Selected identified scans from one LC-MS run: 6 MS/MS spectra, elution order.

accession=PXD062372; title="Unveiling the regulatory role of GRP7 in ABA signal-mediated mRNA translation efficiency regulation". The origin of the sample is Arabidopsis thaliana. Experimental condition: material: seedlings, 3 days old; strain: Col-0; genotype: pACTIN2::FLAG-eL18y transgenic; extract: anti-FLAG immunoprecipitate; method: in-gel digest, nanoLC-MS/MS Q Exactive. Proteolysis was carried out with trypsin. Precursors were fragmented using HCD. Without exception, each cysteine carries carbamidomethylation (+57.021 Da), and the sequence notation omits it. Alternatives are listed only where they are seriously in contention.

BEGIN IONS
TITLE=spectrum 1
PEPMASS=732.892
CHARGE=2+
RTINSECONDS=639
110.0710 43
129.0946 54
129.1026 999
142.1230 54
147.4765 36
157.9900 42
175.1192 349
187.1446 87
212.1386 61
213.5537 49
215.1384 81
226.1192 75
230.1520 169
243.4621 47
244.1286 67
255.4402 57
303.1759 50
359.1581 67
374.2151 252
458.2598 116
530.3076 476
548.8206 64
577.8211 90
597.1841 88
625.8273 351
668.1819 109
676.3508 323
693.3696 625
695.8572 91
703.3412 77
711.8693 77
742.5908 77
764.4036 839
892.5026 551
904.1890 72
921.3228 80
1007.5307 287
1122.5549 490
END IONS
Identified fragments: y1 = 175.1192, y2 = 303.1759, y3 = 374.2151, y5 = 530.3076, y6 = 693.3696, y7 = 764.4036, y8 = 892.5026, y9 = 1007.5307, y10 = 1122.5549, y11^2 = 625.8273, y12^2 = 676.3508, b2 = 215.1384, b4 = 458.2598, a2 = 187.1446, int TK-H2O = 212.1386, int TK = 230.1520, int KD = 244.1286, int KDD = 359.1581
Possible identities:
1. LTKDDKAYGVAQR (99%)
Bonds covered: 11 of 12
Organism: Arabidopsis thaliana
Observed mass: 1463.769 Da
Order not shown by the fragments: G9-V10

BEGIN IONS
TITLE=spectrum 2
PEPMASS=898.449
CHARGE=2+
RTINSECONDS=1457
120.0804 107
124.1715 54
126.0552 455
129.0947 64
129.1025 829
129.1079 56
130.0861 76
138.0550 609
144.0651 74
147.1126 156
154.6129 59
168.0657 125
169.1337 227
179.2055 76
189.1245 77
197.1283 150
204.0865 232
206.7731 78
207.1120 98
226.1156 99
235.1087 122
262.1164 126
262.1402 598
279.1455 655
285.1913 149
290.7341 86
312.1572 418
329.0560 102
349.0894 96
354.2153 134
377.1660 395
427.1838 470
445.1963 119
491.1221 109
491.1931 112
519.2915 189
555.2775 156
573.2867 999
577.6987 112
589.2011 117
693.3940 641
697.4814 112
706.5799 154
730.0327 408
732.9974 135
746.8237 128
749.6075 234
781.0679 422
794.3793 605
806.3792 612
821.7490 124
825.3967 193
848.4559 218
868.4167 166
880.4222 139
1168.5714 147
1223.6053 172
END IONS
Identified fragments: y1 = 147.1126, y2 = 262.1402, y3 = 377.1660, y5 = 573.2867, b3 = 285.1913, b5 = 519.2915, b8 = 848.4559, b11 = 1223.6053, b15^2 = 825.3967, y1-H2O = 129.1025, y1-NH3 = 130.0861, y5-H2O = 555.2775, b4-H2O = 354.2153, int PVD = 312.1572, int PVDD = 427.1838, int DCSK = 491.1931, immonium F = 120.0804
Possible identities:
1. KGVSFTIDCSKPVDDK (90%)
Bonds covered: 7 of 15
Observed mass: 1794.883 Da
Order not shown by the fragments: K1-V3, S4-F5, T6-D8, C9-K11, P12-V13

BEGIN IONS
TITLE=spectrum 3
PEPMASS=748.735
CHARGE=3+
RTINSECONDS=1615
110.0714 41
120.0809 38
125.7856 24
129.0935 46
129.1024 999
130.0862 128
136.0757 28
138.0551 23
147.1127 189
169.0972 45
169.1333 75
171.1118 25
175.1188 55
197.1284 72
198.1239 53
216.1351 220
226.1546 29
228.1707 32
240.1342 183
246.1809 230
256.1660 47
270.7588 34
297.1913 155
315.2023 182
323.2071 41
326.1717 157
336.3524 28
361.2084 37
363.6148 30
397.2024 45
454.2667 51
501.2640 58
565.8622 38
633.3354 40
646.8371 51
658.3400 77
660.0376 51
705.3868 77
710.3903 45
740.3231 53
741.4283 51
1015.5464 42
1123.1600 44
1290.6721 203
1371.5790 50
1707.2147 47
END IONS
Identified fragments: y1 = 147.1127, y2 = 246.1809, y3 = 361.2084, y6 = 658.3400, y11 = 1290.6721, b2 = 216.1351, b3 = 315.2023, b5 = 501.2640, y1-H2O = 129.1024, y1-NH3 = 130.0862, y2-H2O = 228.1707, b2-H2O = 198.1239, b3-H2O = 297.1913, int KPP = 323.2071, int PVE = 326.1717, int PVEK = 454.2667, int PPKFY = 633.3354, immonium F = 120.0809, immonium Y = 136.0757
Possible identities:
1. SKVDAPVEKPPKFYPAEDVK (90%)
Bonds covered: 8 of 19
Observed mass: 2243.183 Da
Order not shown by the fragments: S1-K2, D4-A5, P6-K9, P10-Y14, P15-E17

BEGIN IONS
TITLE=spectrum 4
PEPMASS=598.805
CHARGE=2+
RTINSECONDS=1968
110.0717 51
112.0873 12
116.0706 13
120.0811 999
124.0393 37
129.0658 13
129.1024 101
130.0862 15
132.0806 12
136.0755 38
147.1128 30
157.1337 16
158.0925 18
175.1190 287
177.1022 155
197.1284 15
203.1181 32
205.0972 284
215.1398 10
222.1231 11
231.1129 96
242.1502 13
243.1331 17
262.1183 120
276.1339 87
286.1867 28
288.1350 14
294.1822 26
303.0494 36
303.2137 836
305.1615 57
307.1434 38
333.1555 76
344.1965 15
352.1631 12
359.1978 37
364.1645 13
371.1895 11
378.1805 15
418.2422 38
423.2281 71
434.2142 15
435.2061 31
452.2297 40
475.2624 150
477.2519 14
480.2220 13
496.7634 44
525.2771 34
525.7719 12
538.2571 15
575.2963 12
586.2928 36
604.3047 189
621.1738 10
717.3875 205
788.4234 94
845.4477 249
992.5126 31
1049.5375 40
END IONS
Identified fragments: y1 = 175.1190, y2 = 303.2137, y3 = 418.2422, y4 = 475.2624, y5 = 604.3047, y6 = 717.3875, y6^2 = 359.1978, y7 = 788.4234, y8 = 845.4477, y8^2 = 423.2281, y9 = 992.5126, y9^2 = 496.7634, y10 = 1049.5375, y10^2 = 525.2771, b2 = 205.0972, b3 = 352.1631, b5 = 480.2220, y1-NH3 = 158.0925, y2-NH3 = 286.1867, y5-H2O = 586.2928, b6-H2O = 575.2963, a2 = 177.1022, a5 = 452.2297, int GA = 129.0658, int LE-CO = 215.1398, int GAL = 242.1502, int LE = 243.1331, int GFG = 262.1183, int FGA = 276.1339, int GFGA = 333.1555, int GALE = 371.1895, immonium R-NH3 = 112.0873, immonium F = 120.0811
Possible identities:
1. FGFGALEGDKR (99%)
Bonds covered: 10 of 10
Organism: Arabidopsis thaliana
Observed mass: 1195.595 Da
Order not shown by the fragments: none

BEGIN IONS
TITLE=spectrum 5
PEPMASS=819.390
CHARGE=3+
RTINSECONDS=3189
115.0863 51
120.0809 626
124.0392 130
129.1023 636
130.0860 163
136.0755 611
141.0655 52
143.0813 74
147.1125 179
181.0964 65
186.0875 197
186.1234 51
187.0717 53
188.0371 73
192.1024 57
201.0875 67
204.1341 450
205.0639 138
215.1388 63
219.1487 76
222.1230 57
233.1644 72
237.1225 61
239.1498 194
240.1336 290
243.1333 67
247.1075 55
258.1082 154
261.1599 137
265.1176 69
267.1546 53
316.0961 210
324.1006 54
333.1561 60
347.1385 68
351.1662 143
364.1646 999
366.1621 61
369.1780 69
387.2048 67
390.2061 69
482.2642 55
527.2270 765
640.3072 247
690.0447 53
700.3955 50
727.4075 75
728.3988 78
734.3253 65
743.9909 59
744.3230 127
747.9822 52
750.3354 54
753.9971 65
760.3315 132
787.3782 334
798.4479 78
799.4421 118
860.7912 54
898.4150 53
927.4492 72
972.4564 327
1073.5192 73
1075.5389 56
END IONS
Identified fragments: y1 = 147.1125, y2 = 204.1341, y3 = 364.1646, y4 = 527.2270, y5 = 640.3072, y6 = 787.3782, y8 = 972.4564, y1-H2O = 129.1023, y1-NH3 = 130.0860, y2-H2O = 186.1234, y3-NH3 = 347.1385, y7-NH3 = 898.4150, b2-H2O = 239.1498, b2-NH3 = 240.1336, b2-H2O^2 = 120.0809, b3-NH3 = 369.1780, b4-NH3 = 482.2642, b6-H2O = 727.4075, b6-NH3 = 728.3988, b7-H2O = 798.4479, int AA-CO = 115.0863, int AA = 143.0813, int GQ = 186.0875, int EG = 187.0717, int AE = 201.0875, int GM[+15.9949] = 205.0639, int EL-CO = 215.1388, int LF-CO = 233.1644, int YT-CO = 237.1225, int EL = 243.1333, int YT-H2O = 247.1075, int AEG = 258.1082, int LF = 261.1599, int YT = 265.1176, int YC = 324.1006, int GQF = 333.1561, immonium Y = 136.0755
Possible identities:
1. QKELFVAAEGM[+15.9949]YTGQFLYCGK (90%)
Bonds covered: 7 of 20
Observed mass: 2455.148 Da
Order not shown by the fragments: Q1-T13, G14-Q15

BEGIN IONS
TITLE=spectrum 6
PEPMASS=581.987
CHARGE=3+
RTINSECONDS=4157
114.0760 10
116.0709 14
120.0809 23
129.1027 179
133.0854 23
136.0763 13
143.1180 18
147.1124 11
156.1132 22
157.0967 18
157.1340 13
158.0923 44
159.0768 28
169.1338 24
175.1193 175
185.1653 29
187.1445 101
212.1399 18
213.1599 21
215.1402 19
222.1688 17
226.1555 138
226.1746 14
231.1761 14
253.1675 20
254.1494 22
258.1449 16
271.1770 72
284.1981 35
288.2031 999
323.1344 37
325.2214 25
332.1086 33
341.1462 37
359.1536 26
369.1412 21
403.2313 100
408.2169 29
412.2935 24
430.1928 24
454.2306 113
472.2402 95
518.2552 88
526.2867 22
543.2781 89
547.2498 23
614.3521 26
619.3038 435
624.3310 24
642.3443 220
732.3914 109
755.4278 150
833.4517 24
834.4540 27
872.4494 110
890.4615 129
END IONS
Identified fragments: y1 = 175.1193, y2 = 288.2031, y3 = 403.2313, y4 = 518.2552, y5 = 619.3038, y6 = 732.3914, y7 = 833.4517, y8 = 890.4615, b3 = 359.1536, b4 = 472.2402, b5 = 543.2781, b6 = 642.3443, b7 = 755.4278, y1-NH3 = 158.0923, y2-NH3 = 271.1770, y7-H2O^2 = 408.2169, y8-H2O = 872.4494, b3-H2O = 341.1462, b4-H2O = 454.2306, b6-H2O = 624.3310, a6 = 614.3521, int VG-CO = 129.1027, int VG = 157.0967, int GT = 159.0768, int VL-CO = 185.1653, int TI-CO = 187.1445, int VL = 213.1599, int TI = 215.1402, int VGT = 258.1449, int IAV = 284.1981, int TDD = 332.1086, int KIAV = 412.2935
Possible identities:
1. DDKIAVLVGTITDDLR (99%)
Bonds covered: 13 of 15
Observed mass: 1742.939 Da
Order not shown by the fragments: D1-K3